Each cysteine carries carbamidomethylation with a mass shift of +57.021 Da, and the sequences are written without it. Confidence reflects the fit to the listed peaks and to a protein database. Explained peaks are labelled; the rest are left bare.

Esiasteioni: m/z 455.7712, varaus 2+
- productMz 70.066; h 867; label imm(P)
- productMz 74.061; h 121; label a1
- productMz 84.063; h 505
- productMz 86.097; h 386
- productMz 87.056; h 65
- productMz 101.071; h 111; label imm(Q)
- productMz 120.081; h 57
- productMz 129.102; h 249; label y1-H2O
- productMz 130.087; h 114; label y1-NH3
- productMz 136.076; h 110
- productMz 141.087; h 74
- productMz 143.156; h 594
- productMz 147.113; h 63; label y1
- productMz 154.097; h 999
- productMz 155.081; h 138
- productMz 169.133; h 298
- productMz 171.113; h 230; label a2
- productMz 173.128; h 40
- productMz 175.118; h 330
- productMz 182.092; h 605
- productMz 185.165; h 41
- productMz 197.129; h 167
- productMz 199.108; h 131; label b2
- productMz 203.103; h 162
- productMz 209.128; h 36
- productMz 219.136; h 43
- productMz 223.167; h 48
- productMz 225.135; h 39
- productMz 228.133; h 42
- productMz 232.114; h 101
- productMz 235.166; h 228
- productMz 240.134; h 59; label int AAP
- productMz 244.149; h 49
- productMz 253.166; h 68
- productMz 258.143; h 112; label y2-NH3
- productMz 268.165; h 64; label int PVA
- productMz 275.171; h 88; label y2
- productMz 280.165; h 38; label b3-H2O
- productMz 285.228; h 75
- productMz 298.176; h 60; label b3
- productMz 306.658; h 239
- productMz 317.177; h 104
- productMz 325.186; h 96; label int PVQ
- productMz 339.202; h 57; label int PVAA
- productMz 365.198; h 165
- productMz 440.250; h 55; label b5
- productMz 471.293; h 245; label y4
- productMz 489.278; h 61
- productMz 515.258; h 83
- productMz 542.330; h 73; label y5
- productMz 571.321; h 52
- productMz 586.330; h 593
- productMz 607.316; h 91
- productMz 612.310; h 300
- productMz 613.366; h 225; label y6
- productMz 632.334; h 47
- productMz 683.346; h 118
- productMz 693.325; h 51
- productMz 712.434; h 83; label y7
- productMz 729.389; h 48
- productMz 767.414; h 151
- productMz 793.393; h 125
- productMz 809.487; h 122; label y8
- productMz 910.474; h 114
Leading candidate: TPVAAPVQK [0.99]
Mods: none
Theoretical neutral mass: 909.5284 Da
Precursor mass error: -0.6 ppm
Intensity explained: 30%
Stretches of unproven order: P6-V7

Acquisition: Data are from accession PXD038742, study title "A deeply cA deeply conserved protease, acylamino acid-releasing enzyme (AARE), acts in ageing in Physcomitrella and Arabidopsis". Experimental condition: organism: Physcomitrella patens. The proteins underwent trypsin digestion. What were the spectra measured on? Q Exactive.